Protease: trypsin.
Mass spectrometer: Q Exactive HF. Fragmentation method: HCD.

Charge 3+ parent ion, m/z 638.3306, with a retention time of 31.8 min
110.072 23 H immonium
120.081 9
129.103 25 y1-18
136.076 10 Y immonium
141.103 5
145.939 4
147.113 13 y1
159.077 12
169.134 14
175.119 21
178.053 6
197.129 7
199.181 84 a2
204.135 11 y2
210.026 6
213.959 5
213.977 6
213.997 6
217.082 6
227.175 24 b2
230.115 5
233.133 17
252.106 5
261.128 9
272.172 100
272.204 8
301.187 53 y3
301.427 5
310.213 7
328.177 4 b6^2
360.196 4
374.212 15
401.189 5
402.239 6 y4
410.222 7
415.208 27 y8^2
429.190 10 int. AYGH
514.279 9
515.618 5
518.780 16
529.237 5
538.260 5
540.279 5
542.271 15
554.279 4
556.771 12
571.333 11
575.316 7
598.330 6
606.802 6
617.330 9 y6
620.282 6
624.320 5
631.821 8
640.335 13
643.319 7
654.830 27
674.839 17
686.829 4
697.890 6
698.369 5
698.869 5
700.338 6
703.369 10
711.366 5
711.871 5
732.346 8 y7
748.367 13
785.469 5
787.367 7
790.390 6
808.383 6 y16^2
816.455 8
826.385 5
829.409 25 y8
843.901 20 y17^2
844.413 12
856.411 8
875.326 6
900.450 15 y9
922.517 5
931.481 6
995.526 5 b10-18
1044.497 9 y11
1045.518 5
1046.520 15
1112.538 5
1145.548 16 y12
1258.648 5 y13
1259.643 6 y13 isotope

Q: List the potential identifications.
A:
* LIAYGHLTGSAPDNTTPGK 0.99
Another precursor seems to contribute: TGANDLQTLADR (2+, m/z 637.82): b2 159.077, y1 175.119, b3 230.115, y5 575.316, y7 816.455, y8 931.481